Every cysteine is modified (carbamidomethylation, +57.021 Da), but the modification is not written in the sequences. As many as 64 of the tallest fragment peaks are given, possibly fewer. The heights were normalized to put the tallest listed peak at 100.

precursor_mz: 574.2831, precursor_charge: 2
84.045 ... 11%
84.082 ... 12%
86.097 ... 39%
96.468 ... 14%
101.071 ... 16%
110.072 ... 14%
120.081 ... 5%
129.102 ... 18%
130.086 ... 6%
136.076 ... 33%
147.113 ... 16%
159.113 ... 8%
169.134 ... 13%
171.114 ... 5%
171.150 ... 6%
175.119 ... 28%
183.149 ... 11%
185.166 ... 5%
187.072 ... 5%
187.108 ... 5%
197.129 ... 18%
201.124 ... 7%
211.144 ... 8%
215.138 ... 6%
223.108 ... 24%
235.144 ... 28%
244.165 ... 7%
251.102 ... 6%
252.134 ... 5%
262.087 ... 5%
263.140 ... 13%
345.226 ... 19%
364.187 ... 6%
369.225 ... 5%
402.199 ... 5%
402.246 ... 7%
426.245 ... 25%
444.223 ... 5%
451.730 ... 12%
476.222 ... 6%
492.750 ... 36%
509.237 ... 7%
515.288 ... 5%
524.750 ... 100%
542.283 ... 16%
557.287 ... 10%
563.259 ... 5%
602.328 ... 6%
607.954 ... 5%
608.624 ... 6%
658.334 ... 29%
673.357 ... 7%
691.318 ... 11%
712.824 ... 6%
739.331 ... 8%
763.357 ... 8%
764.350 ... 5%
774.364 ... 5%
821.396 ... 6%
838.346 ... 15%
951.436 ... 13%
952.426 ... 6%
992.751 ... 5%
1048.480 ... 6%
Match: VPLM(ox)QCVER, secure, 99%
Monoisotopic mass: 1146.5526 Da
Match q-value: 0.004
Precursor neutral mass: 1146.552 Da
Order not fixed by the main ion series: C6-E8
Identified fragments: y1+ at 175.119, y4+ at 563.259, y5+ at 691.318, y6+ at 838.346, y7+ at 951.436, y7++ at 476.222, y8+ at 1048.480, y8++ at 524.750, b2+ at 197.129, y7-CH4SO++ at 444.223, y8-CH4SO++ at 492.750, a2+ at 169.134, parent-CH4SO++ at 542.283, immonium E-H2O at 84.045, immonium L/I at 86.097, immonium Q at 101.071

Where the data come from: The study's record names Caenorhabditis briggsae and Pristionchus pacificus. Recorded for this sample: material: whole animals (gravid adults); genotype: wild type; treatment: IgG control (rabbit IgG); time: adult; extract: immunoprecipitation. Proteins were proteolysed with trypsin. Recorded with HCD fragmentation (instrument: Q Exactive Plus).